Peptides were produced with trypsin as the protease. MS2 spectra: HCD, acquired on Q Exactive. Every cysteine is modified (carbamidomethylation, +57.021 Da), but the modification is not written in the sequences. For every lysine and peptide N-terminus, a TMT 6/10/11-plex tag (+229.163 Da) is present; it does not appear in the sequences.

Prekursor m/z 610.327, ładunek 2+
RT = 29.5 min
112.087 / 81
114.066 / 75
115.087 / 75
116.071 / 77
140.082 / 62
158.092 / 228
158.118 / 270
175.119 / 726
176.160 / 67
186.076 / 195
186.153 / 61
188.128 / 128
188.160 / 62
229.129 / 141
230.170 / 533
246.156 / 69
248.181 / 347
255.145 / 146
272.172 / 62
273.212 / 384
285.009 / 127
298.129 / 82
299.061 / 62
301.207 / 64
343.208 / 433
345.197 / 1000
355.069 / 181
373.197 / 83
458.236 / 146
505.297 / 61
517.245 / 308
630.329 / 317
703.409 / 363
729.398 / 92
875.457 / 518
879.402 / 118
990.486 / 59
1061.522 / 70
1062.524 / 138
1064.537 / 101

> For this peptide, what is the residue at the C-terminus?
Arginine, written R.

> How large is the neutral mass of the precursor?
It comes to 1218.639 Da, via (m/z − 1.00728) × 2.

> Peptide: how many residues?
The peptide is 10 residues long.

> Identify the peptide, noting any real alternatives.
N[Deamidated]GDIVSSAAR 99%

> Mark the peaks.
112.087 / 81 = immonium R-NH3
114.066 / 75 = ?
115.087 / 75 = ?
116.071 / 77 = ?
140.082 / 62 = ?
158.092 / 228 = y1-NH3
158.118 / 270 = ?
175.119 / 726 = y1
176.160 / 67 = ?
186.076 / 195 = ?
186.153 / 61 = ?
188.128 / 128 = ?
188.160 / 62 = ?
229.129 / 141 = y2-NH3
230.170 / 533 = whole tag
246.156 / 69 = y2
248.181 / 347 = ?
255.145 / 146 = ?
272.172 / 62 = ?
273.212 / 384 = ?
285.009 / 127 = ?
298.129 / 82 = ?
299.061 / 62 = ?
301.207 / 64 = ?
343.208 / 433 = ?
345.197 / 1000 = b1
355.069 / 181 = ?
373.197 / 83 = ?
458.236 / 146 = ?
505.297 / 61 = ?
517.245 / 308 = b3
630.329 / 317 = b4
703.409 / 363 = y7
729.398 / 92 = b5
875.457 / 518 = y9
879.402 / 118 = ?
990.486 / 59 = ?
1061.522 / 70 = ?
1062.524 / 138 = ?
1064.537 / 101 = ?

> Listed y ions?
y1, y2, y7 and y9.

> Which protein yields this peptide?
Coagulation factor XIII B chain (F13b, Q07968), residues 533 to 542.

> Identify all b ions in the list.
b1, b3, b4 and b5.